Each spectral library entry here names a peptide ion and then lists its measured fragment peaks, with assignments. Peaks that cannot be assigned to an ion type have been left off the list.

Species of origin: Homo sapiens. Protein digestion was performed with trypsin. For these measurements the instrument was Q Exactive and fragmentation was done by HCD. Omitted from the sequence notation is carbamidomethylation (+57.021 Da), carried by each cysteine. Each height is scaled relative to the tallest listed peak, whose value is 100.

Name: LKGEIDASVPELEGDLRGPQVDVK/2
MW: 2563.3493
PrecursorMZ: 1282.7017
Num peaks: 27
242.189 3 b2
246.185 4 y2
428.255 6 b4
541.343 6 b5
656.368 17 b6
727.412 10 b7
742.412 5 y7
814.439 10 b8
895.497 17 b9-H2O
913.509 48 b9
954.997 4 y18^2
1011.606 31 y9
1069.048 3 y20^2
1139.584 4 b11
1160.084 30 b22^2
1162.083 8 y22^2
1183.658 10 y11
1274.183 16 precursor-NH3^2
1312.712 5 y12
1381.735 6 b13
1425.751 7 y13
1553.754 14 b15
1633.830 5 y15-H2O
1634.851 6 y15-NH3
1651.845 100 y15
1750.912 10 y16
1822.921 3 b17
ID confidence: 0.99

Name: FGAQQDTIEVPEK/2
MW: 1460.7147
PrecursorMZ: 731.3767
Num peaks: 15
101.072 24 Q immonium
102.056 7 E immonium
120.082 35 F immonium
129.104 29 y1-H2O
130.087 11 y1-NH3
147.115 29 y1
205.099 26 b2
257.126 11 int GAQ
373.212 100 y3
584.803 10 y10-H2O^2
601.324 15 y5
815.466 10 y7
930.487 20 y8
1041.518 9 y9-NH3
1058.547 17 y9
ID confidence: 0.99